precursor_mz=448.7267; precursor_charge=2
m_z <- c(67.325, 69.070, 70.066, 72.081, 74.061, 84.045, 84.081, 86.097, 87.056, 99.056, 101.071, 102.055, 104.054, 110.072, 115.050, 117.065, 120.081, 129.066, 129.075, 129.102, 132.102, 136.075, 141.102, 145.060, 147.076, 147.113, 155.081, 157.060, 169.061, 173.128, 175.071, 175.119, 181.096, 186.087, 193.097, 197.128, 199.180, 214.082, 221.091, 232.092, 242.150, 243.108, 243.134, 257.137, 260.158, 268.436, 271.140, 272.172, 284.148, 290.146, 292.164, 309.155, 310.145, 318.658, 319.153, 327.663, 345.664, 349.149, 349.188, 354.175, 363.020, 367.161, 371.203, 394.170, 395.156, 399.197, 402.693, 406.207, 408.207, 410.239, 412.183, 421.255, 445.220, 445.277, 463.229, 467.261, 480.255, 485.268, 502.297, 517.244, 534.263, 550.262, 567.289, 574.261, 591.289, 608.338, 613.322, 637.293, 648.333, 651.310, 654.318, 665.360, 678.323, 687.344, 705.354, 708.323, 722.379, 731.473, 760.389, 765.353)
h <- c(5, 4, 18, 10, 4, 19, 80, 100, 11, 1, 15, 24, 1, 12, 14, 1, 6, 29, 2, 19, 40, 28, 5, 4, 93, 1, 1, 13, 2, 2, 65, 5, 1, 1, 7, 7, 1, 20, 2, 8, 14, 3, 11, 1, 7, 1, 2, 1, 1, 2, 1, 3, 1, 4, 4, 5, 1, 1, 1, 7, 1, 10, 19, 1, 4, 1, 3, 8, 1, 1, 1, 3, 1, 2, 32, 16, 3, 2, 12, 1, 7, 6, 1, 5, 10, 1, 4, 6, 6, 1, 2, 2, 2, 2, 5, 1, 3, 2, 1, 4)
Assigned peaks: 132.102 y1 +I, 260.158 y2 +Q, 502.297 y3 +K(gg), 665.360 y4 +Y, 722.379 y5 +G, 175.071 b2 +SS, 232.092 b3 +G, 395.156 b4 +Y, 637.293 b5 +K(gg), 319.153 b5^2, 765.353 b6 +Q, 242.150 y2-H2O, 243.134 y2-NH3, 485.268 y3-NH3, 648.333 y4-NH3, 705.354 y5-NH3, 157.060 b2-H2O, 214.082 b3-H2O, 310.145 b5-H2O^2, 147.076 a2, 367.161 a4, 117.065 internal SG-CO, 145.060 internal SG, 193.097 internal GY-CO, 221.091 internal GY, 371.203 internal K(gg)Q, 406.207 internal YK(gg), 463.229 internal GYK(gg), 534.263 internal YK(gg)Q, 550.262 internal SGYK(gg), 591.289 internal GYK(gg)Q, 84.045 Q-NH3 immonium, 86.097 L/I immonium, 101.071 Q immonium, 136.075 Y immonium
Ranked matches:
1) SSGYK(gg)QI - 98%
Calculated mass: 895.4399 Da
Mass error: -1.2 ppm

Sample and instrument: The biological source of the sample is Mus musculus. The digesting enzyme was trypsin. Recorded with HCD fragmentation (instrument: Q Exactive).